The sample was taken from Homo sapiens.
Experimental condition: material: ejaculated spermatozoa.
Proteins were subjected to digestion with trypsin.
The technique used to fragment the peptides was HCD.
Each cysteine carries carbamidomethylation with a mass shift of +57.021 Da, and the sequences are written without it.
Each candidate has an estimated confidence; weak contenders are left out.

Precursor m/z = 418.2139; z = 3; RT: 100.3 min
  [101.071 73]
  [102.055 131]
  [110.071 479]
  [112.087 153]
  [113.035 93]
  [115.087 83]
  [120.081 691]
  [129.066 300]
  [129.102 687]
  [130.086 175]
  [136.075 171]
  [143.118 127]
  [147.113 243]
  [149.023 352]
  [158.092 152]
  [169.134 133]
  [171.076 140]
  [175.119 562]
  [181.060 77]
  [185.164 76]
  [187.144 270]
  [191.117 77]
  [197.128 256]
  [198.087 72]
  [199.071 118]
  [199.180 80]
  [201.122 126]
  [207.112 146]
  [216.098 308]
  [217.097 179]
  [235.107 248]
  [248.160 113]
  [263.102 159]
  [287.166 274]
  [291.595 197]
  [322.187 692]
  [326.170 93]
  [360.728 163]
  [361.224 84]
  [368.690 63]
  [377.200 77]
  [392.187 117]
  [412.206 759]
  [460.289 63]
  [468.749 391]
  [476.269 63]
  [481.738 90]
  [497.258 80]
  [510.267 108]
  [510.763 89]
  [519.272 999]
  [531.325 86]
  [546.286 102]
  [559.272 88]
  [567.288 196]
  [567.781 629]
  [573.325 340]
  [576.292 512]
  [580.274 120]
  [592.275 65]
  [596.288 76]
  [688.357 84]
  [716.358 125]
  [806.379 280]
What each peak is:
  175.119 y1
  322.187 y2
  580.274 y4
  368.690 y5^2
  412.206 y6^2
  468.749 y7^2
  519.272 y8^2
  576.292 y9^2
  216.098 b2
  158.092 y1-17
  806.379 y6-17
  510.267 y8-18^2
  510.763 y8-17^2
  567.288 y9-18^2
  567.781 y9-17^2
  198.087 b2-18
  199.071 b2-17
  201.122 internal-IS
  102.055 immonium E
  112.087 immonium R-17
  120.081 immonium F
Best candidate: TNTISREEFR
Confidence: 99%
Runners-up: nothing close
Chemical formula: C52H85N17O19 | Monoisotopic mass: 1251.6208 Da | Precursor error: -0.7 ppm | Intensity explained: 51%